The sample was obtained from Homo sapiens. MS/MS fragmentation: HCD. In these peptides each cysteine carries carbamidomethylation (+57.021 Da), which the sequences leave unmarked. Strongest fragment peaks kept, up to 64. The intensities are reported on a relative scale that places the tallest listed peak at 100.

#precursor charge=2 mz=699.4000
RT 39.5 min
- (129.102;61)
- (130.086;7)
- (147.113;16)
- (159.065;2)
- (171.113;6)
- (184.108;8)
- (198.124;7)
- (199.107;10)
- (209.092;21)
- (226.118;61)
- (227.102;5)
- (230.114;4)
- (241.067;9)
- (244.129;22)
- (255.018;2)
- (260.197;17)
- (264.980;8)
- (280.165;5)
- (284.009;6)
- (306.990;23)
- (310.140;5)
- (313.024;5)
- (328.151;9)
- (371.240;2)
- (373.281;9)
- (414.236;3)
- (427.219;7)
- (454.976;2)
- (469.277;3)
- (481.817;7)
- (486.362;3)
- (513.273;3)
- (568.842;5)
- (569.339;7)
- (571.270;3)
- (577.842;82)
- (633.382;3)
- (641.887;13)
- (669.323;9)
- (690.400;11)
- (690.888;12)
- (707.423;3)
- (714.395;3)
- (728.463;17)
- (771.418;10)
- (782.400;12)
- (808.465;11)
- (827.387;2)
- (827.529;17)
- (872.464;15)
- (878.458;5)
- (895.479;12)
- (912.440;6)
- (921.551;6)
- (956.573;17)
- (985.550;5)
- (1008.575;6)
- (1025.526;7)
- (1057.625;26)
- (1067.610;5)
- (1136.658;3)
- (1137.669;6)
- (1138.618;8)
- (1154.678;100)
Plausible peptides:
- DKPTEVNQILIK (0.99)
Chemical formula: C62H108N16O20
Precursor mass error: -5.1 ppm
Matched intensity: 72%
Measured neutral mass: 1396.785 Da
Order not fixed by the main ion series: N7-Q8
Peak labels:
- (129.102;61) "y1-H2O"
- (130.086;7) "y1-NH3"
- (147.113;16) "y1"
- (159.065;2) "?"
- (171.113;6) "internal PT-CO"
- (184.108;8) "?"
- (198.124;7) "?"
- (199.107;10) "internal PT"
- (209.092;21) "?"
- (226.118;61) "b2-H2O"
- (227.102;5) "b2-NH3"
- (230.114;4) "?"
- (241.067;9) "?"
- (244.129;22) "b2"
- (255.018;2) "?"
- (260.197;17) "y2"
- (264.980;8) "?"
- (280.165;5) "?"
- (284.009;6) "?"
- (306.990;23) "?"
- (310.140;5) "internal PTE-H2O"
- (313.024;5) "?"
- (328.151;9) "internal PTE"
- (371.240;2) "?"
- (373.281;9) "y3"
- (414.236;3) "?"
- (427.219;7) "internal PTEV"
- (454.976;2) "?"
- (469.277;3) "internal NQIL"
- (481.817;7) "?"
- (486.362;3) "y4"
- (513.273;3) "b9++"
- (568.842;5) "y10-H2O++"
- (569.339;7) "?"
- (571.270;3) "b5"
- (577.842;82) "y10++"
- (633.382;3) "y11-NH3++"
- (641.887;13) "y11++"
- (669.323;9) "internal PTEVNQ"
- (690.400;11) "parent-H2O++"
- (690.888;12) "parent-NH3++"
- (707.423;3) "?"
- (714.395;3) "?"
- (728.463;17) "y6"
- (771.418;10) "?"
- (782.400;12) "?"
- (808.465;11) "?"
- (827.387;2) "?"
- (827.529;17) "y7"
- (872.464;15) "?"
- (878.458;5) "?"
- (895.479;12) "?"
- (912.440;6) "b8"
- (921.551;6) "?"
- (956.573;17) "y8"
- (985.550;5) "?"
- (1008.575;6) "?"
- (1025.526;7) "b9"
- (1057.625;26) "y9"
- (1067.610;5) "?"
- (1136.658;3) "y10-H2O"
- (1137.669;6) "?"
- (1138.618;8) "b10"
- (1154.678;100) "y10"